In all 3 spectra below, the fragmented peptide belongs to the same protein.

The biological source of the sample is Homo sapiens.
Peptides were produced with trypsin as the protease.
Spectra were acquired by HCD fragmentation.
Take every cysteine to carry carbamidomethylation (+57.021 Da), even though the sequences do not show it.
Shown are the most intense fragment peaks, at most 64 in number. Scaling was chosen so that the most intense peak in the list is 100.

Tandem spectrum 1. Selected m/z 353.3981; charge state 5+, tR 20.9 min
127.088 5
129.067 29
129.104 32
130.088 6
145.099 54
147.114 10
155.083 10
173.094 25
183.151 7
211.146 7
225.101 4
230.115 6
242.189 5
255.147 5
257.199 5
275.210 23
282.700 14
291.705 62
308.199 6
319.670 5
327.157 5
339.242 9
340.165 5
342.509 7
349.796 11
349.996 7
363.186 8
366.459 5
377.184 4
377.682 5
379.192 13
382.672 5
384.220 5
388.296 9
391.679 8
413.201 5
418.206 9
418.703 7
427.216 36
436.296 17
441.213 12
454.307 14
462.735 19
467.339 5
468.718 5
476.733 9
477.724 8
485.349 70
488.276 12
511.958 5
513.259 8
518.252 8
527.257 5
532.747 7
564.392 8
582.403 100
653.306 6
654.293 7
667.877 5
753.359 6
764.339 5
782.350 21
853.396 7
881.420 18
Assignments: 147.114 (y1 +K), 275.210 (y2 +K), 388.296 (y3 +I), 485.349 (y4 +P), 582.403 (y5 +P), 291.705 (y5++), 667.877 (y12++), 488.276 (y14+++ +GA), 511.958 (y15+++ +A), 129.067 (b2 +GA), 230.115 (b3 +T), 653.306 (b8), 327.157 (b8++), 129.104 (y1-H2O), 130.088 (y1-NH3), 257.199 (y2-H2O), 467.339 (y4-H2O), 340.165 (b5-H2O), 468.718 (b11-NH3++), 532.747 (b12-H2O++), 349.796 (precursor-H2O^5), 349.996 (precursor-NH3^5), 145.099 (int(AT-CO)), 155.083 (int(AT-H2O)), 173.094 (int(AT)), 183.151 (int(PI-CO)), 211.146 (int(PI)), 225.101 (int(SH)), 242.189 (int(IK)), 308.199 (int(PPI)), 339.242 (int(PIK)), 436.296 (int(PPIK))
Leading candidate: GATAGASHKGDEVPPIKK, firm

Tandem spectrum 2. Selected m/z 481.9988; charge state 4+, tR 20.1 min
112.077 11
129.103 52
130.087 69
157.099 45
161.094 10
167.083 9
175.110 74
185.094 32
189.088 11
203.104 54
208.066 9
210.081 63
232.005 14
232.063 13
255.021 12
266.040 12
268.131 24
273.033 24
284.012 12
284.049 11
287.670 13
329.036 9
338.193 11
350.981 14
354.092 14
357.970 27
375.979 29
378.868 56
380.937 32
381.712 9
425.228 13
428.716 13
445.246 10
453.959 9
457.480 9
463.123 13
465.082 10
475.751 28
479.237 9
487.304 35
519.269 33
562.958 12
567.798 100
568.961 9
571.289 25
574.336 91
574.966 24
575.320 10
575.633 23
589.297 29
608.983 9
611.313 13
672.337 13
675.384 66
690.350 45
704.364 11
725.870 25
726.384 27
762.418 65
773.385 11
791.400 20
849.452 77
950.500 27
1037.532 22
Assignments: 487.304 (y4), 574.336 (y5 +S), 287.670 (y5++), 675.384 (y6 +T), 338.193 (y6++), 762.418 (y7 +S), 381.712 (y7++), 849.452 (y8 +S), 425.228 (y8++), 950.500 (y9 +T), 475.751 (y9++), 1037.532 (y10 +S), 519.269 (y10++), 567.798 (y11++ +P), 378.868 (y11+++), 611.313 (y12++ +S), 690.350 (y14++ +SA), 725.870 (y15++ +A), 574.966 (y18+++ +GSK), 203.104 (b2 +TT), 704.364 (b8), 791.400 (b9 +S), 129.103 (y1-H2O), 130.087 (y1-NH3), 185.094 (b2-H2O), 773.385 (b9-H2O), 479.237 (b11-H2O++), 175.110 (a2), 161.094 (int(ST-CO)), 189.088 (int(ST))
Leading candidate: TTGSKASASPSTSSTSSRPK, firm

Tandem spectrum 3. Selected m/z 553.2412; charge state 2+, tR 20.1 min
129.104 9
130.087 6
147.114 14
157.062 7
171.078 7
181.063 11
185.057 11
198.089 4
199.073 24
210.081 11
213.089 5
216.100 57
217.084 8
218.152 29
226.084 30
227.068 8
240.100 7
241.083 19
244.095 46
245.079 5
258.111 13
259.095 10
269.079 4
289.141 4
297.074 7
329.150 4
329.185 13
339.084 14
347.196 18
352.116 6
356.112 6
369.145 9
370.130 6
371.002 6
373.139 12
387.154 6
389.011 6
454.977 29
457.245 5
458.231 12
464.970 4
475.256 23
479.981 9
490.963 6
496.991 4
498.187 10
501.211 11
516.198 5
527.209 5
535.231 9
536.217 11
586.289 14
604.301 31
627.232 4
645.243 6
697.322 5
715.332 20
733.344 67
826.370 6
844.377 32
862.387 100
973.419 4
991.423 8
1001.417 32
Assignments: 147.114 (y1 +K), 218.152 (y2 +A), 347.196 (y3 +E), 475.256 (y4 +Q), 604.301 (y5 +E), 733.344 (y6 +E), 862.387 (y7 +E), 991.423 (y8 +E), 244.095 (b2 +NE), 373.139 (b3 +E), 129.104 (y1-H2O), 130.087 (y1-NH3), 329.185 (y3-H2O), 457.245 (y4-H2O), 458.231 (y4-NH3), 586.289 (y5-H2O), 715.332 (y6-H2O), 844.377 (y7-H2O), 973.419 (y8-H2O), 226.084 (b2-H2O), 227.068 (b2-NH3), 356.112 (b3-NH3), 216.100 (a2), 240.100 (int(EQ-H2O)), 241.083 (int(EE-H2O)), 258.111 (int(EQ)), 259.095 (int(EE)), 329.150 (int(QEA)), 369.145 (int(EEQ-H2O)), 387.154 (int(EEQ)), 516.198 (int(EEEQ))
Leading candidate: NEEEEQEAK, firm

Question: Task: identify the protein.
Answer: Phosphatase and actin regulator 2 (PHACTR2, O75167).

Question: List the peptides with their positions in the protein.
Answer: GATAGASHKGDEVPPIKK (178-195), TTGSKASASPSTSSTSSRPK (229-248), NEEEEQEAK (540-548).

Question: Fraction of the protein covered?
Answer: Of the 634 residues in the protein, the peptides cover 47, or 7%.